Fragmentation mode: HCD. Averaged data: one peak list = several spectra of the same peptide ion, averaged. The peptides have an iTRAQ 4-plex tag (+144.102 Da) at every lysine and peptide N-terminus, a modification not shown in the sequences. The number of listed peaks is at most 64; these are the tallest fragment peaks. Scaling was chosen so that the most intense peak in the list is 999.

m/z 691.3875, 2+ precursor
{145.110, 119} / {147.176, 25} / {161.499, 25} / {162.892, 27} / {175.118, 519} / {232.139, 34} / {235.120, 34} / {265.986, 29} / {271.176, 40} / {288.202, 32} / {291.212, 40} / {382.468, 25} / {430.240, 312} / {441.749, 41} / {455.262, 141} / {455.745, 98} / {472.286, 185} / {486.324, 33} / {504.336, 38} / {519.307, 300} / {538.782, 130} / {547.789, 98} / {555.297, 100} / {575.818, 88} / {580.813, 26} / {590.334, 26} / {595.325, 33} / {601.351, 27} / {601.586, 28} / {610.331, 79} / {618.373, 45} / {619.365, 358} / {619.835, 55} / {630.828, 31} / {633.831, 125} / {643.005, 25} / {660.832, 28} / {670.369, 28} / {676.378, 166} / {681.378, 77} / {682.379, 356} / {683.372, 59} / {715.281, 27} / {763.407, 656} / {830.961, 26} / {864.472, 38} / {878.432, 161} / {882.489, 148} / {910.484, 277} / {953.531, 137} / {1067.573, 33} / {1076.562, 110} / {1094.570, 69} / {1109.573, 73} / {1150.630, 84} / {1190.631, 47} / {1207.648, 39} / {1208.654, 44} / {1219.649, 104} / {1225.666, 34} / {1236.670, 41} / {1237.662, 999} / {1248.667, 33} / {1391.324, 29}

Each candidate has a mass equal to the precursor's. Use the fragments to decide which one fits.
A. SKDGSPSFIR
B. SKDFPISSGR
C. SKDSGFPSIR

C (SKDSGFPSIR).

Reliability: confident, 99%
Fragment annotation: 145.110 whole tag, 175.118 y1, 232.139 b1, 271.176 y2-NH3, 288.202 y2, 455.262 y4-NH3, 455.745 b6 2+, 472.286 y4, 486.324 b2-H2O, 504.336 b2, 538.782 b8-H2O 2+, 547.789 b8 2+, 575.818 y9 2+, 595.325 b9-H2O 2+, 601.351 b3-H2O, 619.365 b3, 676.378 y6, 682.379 parent-H2O 2+, 763.407 b5, 878.432 y8, 882.489 a6, 910.484 b6, 1076.562 b8-H2O, 1094.570 b8, 1150.630 y9, 1190.631 b9-NH3, 1207.648 b9, 1208.654 b9 13C